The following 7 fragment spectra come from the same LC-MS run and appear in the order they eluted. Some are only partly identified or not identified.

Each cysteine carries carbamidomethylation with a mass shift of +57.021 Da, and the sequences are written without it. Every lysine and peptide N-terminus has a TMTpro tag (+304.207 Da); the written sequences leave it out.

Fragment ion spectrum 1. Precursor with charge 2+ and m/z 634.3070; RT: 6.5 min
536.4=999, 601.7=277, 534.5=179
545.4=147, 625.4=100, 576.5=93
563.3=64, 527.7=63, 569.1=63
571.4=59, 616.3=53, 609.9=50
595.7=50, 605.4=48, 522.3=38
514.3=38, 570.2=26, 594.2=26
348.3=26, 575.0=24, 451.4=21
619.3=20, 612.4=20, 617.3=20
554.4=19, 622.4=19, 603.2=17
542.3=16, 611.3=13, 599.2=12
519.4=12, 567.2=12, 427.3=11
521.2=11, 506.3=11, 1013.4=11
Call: unassigned

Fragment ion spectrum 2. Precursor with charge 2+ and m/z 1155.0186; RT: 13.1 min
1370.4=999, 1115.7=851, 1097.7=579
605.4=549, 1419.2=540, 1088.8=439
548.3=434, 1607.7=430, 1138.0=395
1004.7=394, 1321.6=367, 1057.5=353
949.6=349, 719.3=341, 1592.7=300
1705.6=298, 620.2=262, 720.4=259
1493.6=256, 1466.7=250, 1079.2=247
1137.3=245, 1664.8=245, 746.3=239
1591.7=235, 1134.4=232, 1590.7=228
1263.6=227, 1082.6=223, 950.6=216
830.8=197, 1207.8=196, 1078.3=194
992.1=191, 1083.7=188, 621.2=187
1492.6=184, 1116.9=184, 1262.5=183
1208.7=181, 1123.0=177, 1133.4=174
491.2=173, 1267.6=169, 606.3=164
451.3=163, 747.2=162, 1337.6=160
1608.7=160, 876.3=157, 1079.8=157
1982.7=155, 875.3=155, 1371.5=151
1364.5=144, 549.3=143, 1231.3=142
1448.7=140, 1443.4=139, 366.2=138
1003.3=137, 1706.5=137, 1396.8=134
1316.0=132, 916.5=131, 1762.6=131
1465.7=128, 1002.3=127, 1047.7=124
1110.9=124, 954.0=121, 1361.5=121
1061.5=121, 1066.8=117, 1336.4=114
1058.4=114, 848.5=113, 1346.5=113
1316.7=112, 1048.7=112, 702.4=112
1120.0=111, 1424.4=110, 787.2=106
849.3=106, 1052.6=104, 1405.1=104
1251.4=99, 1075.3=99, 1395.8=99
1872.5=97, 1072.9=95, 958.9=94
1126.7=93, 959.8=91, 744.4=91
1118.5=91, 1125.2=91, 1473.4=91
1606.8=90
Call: not identified

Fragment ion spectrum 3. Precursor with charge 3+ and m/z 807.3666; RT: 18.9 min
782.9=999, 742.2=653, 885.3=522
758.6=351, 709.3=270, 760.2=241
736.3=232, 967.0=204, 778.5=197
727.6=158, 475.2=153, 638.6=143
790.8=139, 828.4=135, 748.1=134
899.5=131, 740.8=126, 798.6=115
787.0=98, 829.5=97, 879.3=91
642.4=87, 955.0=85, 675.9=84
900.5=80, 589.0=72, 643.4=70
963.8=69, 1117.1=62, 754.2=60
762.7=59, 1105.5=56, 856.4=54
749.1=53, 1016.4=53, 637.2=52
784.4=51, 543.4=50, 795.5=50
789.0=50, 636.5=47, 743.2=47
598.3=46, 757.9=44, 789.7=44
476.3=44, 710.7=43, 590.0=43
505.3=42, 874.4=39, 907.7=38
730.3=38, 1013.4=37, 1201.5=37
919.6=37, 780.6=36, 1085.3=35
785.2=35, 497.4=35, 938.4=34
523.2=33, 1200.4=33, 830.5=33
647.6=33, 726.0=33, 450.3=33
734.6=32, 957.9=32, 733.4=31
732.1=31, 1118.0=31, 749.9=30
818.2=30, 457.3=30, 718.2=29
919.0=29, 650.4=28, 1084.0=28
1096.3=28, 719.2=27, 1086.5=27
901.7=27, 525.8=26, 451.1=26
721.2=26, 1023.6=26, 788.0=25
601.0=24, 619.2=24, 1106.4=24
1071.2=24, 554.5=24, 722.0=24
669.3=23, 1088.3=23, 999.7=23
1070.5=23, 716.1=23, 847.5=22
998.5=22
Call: no reliable match

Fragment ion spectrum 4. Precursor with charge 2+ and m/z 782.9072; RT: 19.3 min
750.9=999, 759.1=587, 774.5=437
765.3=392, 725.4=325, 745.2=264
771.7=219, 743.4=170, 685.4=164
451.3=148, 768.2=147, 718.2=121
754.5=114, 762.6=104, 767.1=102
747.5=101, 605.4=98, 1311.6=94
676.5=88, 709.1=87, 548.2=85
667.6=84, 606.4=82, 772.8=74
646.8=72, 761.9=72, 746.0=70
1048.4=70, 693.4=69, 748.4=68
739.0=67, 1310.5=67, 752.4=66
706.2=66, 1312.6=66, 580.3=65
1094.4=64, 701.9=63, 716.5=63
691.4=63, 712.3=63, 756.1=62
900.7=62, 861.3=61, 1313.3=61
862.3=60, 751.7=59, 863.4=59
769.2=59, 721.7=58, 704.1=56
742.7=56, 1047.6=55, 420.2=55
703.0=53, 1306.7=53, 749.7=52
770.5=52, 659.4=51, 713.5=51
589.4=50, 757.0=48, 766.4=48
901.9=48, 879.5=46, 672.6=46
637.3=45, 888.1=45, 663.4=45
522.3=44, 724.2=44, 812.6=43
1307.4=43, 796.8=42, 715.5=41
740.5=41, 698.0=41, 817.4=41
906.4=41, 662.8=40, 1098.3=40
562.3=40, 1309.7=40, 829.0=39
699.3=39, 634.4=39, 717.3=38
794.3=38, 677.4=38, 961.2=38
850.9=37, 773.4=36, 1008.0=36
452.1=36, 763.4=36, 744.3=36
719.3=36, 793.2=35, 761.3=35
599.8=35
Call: Y[+79.9663]HEGIEK via the M+1 peak, probability 0.55
Annotated peaks: 451.3 [y1], 580.3 [y2], 693.4 [y3], 750.9 [y4], 879.5 [y5], 548.2 [b1], 685.4 [b2], 562.3 [y2-H2O], 676.5 [y3-NH3], 452.1 [y1 isotope], 677.4 [y3-NH3 isotope], 751.7 [y4 isotope]

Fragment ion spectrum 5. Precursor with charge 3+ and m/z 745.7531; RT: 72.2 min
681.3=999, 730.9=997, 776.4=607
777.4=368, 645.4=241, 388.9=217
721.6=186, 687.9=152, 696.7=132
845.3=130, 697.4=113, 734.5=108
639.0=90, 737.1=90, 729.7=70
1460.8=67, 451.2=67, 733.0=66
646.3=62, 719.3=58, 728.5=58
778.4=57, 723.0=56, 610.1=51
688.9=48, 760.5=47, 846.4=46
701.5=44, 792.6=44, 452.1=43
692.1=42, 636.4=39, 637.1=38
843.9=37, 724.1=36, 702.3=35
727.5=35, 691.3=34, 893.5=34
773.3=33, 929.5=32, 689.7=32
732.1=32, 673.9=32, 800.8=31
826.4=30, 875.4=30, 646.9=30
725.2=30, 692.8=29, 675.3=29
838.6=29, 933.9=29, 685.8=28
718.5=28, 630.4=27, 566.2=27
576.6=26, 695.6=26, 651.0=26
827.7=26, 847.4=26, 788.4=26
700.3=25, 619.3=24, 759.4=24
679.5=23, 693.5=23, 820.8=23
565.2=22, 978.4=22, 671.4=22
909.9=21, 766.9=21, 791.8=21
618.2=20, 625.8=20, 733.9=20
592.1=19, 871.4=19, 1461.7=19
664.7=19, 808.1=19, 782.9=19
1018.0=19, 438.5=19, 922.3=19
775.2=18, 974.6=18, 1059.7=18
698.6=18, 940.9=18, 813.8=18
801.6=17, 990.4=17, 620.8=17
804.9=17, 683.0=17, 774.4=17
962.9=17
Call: LIASVADDEAAVPNNK, probability 0.90
Annotated peaks: 451.2 [y1], 679.5 [y3], 776.4 [y4], 388.9 [y4++], 875.4 [y5], 645.4 [b10++], 681.3 [b11++], 730.9 [b12++], 671.4 [b4-H2O], 721.6 [b12-H2O++], 777.4 [y4 isotope]

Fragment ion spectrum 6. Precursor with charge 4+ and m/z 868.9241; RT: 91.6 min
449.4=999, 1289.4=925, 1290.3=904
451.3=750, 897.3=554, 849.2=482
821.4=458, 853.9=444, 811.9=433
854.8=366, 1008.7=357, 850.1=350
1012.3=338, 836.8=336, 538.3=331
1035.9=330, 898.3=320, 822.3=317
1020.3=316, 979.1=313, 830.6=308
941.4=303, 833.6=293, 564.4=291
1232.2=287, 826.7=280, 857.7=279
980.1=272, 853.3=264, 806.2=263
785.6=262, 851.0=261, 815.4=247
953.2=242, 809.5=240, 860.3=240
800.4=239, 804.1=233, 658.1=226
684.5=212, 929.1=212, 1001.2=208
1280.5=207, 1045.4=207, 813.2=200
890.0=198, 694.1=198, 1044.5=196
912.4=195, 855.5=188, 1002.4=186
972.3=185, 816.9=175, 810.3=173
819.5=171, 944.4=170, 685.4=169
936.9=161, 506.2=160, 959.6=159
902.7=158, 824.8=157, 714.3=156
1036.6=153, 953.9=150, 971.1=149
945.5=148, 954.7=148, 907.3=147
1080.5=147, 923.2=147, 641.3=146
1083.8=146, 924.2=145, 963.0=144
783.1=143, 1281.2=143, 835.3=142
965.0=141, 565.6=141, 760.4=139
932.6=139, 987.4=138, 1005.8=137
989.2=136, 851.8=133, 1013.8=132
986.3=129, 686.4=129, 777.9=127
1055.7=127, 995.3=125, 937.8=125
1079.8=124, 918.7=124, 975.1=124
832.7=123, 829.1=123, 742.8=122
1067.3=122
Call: VSSS[+79.9663]PVANGMASGSSTVSFSHTLPDFSK, probability 0.55 / VSS[+79.9663]SPVANGMASGSSTVSFSHTLPDFSK, probability 0.10 / VS[+79.9663]SSPVANGMASGSSTVSFSHTLPDFSK, probability 0.10
The doubt is over which residue is modified.
Annotated peaks for the leading candidate: 451.3 [y1], 538.3 [y2], 685.4 [y3], 800.4 [y4], 897.3 [y5], 449.4 [y5++], 929.1 [y14++], 1001.2 [y16++], 1044.5 [y17++], 821.4 [y21+++], 941.4 [b6], 1232.2 [b22++], 853.9 [b16-H3PO4++], 898.3 [y5 isotope]

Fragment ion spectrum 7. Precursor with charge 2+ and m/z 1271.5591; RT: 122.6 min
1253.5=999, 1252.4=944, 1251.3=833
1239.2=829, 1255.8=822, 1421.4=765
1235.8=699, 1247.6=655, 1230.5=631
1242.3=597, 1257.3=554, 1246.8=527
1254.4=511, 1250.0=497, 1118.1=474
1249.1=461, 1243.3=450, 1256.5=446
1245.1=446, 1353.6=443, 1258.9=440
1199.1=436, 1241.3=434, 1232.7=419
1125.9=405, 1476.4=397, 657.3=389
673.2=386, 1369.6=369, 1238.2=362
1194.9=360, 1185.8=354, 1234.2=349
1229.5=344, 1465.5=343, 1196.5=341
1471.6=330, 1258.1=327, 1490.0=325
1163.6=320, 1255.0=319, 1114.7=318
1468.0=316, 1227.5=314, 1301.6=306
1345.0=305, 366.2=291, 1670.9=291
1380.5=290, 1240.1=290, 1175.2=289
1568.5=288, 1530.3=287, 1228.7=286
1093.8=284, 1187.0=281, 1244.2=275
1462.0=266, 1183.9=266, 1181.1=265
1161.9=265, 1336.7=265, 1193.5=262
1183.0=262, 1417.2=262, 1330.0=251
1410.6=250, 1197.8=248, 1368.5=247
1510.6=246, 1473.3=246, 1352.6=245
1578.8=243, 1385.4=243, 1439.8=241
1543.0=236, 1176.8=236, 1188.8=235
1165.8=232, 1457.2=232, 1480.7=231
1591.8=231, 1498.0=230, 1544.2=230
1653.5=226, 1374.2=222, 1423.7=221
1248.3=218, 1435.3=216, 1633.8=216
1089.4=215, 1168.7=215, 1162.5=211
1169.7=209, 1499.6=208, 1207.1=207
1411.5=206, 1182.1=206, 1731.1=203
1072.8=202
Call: none found

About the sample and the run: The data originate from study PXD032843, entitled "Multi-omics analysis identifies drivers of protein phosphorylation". Source species: Mus musculus. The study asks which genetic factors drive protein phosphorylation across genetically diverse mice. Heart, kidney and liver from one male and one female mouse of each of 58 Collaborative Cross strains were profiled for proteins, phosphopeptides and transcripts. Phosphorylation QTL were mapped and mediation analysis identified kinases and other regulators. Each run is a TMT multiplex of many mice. Conditions of this sample: strain: Collaborative Cross strains (mixed in multiplex); material: kidney; treatment: fasted 6 hours; extract: Fe-NTA phosphopeptide enrichment; multiplexed samples: male and female mice of 58 Collaborative Cross strains plus pooled reference. Proteolysis: trypsin. Fragmentation by CID. Fragments were measured at unit resolution, so match them within 0.5 m/z.